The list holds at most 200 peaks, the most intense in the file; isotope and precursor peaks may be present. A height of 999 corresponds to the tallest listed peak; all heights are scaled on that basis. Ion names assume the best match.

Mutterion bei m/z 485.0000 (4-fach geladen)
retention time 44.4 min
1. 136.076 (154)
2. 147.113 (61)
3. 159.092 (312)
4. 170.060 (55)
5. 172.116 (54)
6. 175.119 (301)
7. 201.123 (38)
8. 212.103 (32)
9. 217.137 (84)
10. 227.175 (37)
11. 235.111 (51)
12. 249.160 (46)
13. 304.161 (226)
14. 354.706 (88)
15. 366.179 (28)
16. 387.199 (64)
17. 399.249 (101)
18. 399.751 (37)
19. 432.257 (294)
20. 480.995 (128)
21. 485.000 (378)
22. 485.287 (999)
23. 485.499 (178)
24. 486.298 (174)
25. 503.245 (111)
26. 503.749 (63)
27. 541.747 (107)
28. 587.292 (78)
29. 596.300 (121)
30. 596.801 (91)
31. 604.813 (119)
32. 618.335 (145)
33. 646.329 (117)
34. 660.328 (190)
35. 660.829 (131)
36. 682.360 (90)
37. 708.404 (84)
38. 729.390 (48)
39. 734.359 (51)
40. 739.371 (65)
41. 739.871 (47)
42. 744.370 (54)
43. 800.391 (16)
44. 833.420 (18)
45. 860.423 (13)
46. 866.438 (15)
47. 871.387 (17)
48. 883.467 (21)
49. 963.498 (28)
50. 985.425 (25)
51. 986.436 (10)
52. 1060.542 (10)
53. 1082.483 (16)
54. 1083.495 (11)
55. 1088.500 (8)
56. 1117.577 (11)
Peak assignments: 175.12 is y1 +R, 304.16 is y2 +E, 432.26 is y3 +K, 618.34 is y4 +W, 833.42 is y6 +SQ, 734.36 is b5, 503.25 is b7^2+ +RD, 596.30 is b9^2+ +VS, 660.33 is b10^2+ +Q, 587.29 is b9-H2O^2+, 249.16 is a2, 485.00 is precursor^4+, 646.33 is precursor^3+, 136.08 is immonium Y, 159.09 is immonium W, 503.75 is b7^2+ isotope, 596.80 is b9^2+ isotope, 660.83 is b10^2+ isotope
Candidate: LYRWDRDVSQWKER (confident)
Modified residues: none; Chemical formula: C87H129N27O24; Calculated monoisotopic mass: 1935.9704 Da; Mass error: +0.3 ppm; Matched intensity: 48%; Bonds covered: 8 of 13; Protein: E3 SUMO-protein ligase RanBP2 (Ranbp2, Q9ERU9); Taxon: Mus musculus; Neutral mass: 1935.971 Da; Residues the ladder does not order: L1-D5, R6-D7

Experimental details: The sample was taken from Mus musculus. Sample details: material: nuclear extract; extract: GFP-trap immunoprecipitate. Digestion enzyme: trypsin. Run on Q Exactive HF-X, fragmented with HCD.